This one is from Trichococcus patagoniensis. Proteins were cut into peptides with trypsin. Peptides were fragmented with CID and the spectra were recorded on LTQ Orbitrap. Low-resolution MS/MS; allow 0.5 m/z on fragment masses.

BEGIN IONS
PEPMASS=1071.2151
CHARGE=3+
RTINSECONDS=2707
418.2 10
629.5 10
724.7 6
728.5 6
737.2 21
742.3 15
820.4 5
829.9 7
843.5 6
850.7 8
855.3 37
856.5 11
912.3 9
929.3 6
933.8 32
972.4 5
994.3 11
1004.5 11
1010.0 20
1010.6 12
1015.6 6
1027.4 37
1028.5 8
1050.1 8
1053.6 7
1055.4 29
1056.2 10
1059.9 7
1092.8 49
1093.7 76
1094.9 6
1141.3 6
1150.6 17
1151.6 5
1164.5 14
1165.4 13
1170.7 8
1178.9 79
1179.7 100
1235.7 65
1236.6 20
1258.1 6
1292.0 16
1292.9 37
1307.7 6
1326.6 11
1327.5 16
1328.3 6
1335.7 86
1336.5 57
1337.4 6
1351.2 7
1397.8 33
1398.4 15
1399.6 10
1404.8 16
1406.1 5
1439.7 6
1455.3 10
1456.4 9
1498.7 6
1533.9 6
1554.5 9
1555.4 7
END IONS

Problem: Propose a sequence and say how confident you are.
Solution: IANDKSLIGDPTETAMVQYGLEKGFDLSAK (confidence 99%)

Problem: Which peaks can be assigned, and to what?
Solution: 418.2 [y4+], 737.2 [y7+], 742.3 [b7+], 820.4 [b16-H2O++], 829.9 [b16++], 843.5 [y15++], 855.3 [b8+], 856.5 [b8+ isotope], 912.3 [b9+], 929.3 [y17++], 933.8 [b18-H2O++ or y26+++], 994.3 [y9+ or y18++], 1010.0 [y28+++], 1015.6 [b19-H2O++], 1027.4 [b10+], 1028.5 [b10+ isotope], 1092.8 [y20++], 1150.6 [y21++], 1164.5 [y11+], 1165.4 [y11+ isotope], 1178.9 [y22++], 1235.7 [y23++], 1292.0 [y24++], 1326.6 [y25-H2O++ or a13+], 1327.5 [y12+], 1335.7 [y25++], 1397.8 [b26++]

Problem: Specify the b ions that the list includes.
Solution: b7, b8, b9, b10, b16 and b26.

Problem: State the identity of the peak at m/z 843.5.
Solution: The annotation at m/z 843.5 is y15++, which stands for the last 15 residues (MVQYGLEKGFDLSAK), charge 2+.